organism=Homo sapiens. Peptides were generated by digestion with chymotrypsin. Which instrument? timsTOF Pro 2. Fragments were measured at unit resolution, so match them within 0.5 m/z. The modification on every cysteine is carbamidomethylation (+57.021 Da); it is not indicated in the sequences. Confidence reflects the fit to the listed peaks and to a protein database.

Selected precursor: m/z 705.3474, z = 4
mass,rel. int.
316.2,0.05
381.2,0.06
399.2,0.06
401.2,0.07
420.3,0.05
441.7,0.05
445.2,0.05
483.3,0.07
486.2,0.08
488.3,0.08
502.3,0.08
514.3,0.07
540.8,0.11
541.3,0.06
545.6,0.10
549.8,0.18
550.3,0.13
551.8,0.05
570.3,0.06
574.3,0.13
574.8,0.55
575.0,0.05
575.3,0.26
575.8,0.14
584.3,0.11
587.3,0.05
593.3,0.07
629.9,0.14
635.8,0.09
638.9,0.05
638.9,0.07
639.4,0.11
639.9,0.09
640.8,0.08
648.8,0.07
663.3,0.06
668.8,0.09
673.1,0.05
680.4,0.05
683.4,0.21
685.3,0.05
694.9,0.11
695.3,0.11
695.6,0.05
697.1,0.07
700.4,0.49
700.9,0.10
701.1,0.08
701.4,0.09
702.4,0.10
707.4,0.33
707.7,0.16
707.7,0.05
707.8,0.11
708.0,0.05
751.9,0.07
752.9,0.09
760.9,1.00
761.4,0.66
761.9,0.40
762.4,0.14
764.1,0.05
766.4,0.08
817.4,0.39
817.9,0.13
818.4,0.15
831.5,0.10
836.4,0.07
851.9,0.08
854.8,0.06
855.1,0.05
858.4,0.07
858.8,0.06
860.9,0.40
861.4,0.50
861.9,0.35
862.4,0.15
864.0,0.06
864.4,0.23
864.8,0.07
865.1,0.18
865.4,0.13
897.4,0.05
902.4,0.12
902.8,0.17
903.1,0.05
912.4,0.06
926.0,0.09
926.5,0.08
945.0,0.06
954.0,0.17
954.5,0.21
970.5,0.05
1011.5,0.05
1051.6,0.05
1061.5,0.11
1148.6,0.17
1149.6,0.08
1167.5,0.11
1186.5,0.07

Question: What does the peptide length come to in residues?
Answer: 27 residues in total.

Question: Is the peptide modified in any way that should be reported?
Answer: No, there is none to report.

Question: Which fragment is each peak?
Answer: y4+ 488.3, y10+ 1051.6, y11+ 1148.6, y14++ 760.9, y15++ 817.4, y16++ 860.9, y17++ 926.0, y18++ 954.5, y19++ 1011.5, y26+++ 902.8, b5+ 514.3, b7+ 700.4, b9+ 912.4, b11++ 549.8, b7-NH3+ 683.4, b12-H2O+ 1167.5, b14++ or y20+++ 707.4, prec-H2O++++ 700.9, y11+ isotope 1149.6

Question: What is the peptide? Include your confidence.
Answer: LNSKAGEPDGESLDEQPSSSSSKRSLL
ID confidence: 0.99

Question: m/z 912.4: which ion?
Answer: The peak at m/z 912.4 is the ion b9+, which here means the first 9 residues (LNSKAGEPD), charge 1+.

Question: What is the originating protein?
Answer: Cdc42 effector protein 4 (CDC42EP4, Q9H3Q1), residues 53 to 79.

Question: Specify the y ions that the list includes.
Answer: y4, y10, y11, y14, y15, y16, y17, y18, y19 and y26.